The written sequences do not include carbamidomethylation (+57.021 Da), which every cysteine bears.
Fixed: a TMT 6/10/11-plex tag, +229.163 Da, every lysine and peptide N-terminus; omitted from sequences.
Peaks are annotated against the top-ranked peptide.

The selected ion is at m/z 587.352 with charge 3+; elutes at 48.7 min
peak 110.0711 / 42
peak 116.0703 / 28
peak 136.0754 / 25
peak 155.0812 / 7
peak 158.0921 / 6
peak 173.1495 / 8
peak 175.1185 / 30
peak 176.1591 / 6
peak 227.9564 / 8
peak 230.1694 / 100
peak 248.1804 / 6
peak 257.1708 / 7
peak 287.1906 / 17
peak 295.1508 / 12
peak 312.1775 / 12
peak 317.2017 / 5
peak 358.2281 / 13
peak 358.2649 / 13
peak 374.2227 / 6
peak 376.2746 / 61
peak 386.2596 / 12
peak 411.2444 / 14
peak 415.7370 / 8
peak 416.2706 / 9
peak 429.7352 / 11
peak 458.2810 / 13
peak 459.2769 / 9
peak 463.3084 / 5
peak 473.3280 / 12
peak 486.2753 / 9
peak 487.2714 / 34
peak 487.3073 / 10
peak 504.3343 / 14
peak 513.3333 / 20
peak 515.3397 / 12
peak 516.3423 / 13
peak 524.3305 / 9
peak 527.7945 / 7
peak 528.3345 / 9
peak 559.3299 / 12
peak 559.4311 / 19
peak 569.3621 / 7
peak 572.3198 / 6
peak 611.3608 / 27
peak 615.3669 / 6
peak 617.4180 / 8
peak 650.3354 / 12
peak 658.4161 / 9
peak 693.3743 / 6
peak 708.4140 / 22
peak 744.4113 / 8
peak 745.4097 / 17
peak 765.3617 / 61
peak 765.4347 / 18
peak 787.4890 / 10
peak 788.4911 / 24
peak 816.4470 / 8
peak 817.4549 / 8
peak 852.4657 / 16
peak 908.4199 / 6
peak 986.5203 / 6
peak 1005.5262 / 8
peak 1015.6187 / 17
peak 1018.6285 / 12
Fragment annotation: 376.2746 [y_1 +K], 504.3343 [y_2 +Q], 617.4180 [y_3 +I], 429.7352 [b_5++], 486.2753 [b_6++ +L], 572.3198 [b_8++ +TA], 358.2649 [y_1-H2O], 487.3073 [y_2-NH3], 527.7945 [b_7-H2O++], 230.1694 [cleaved tag]
Possible identities: {"RTENQLTAIQK": "fairly high"}
Molecular formula: C70[13C]8H136N20[15N]2O23 | Calculated monoisotopic mass: 1759.0358 Da | Share of listed intensity explained: 24% | Bond coverage: 5 of 10 | From protein: LP02603p (Dmel\CG15818, Q9VM16) | Taxon: Drosophila melanogaster | Order taken from the database: R1-Q5, T7-A8

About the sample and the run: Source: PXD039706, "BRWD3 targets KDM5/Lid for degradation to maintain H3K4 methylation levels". The sample was sourced from Drosophila melanogaster. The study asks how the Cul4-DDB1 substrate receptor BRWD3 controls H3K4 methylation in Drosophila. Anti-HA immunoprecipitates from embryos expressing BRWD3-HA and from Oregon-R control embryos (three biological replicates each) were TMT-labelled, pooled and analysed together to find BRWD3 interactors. Peptides were generated by digestion with trypsin. Measured on Orbitrap Fusion (HCD).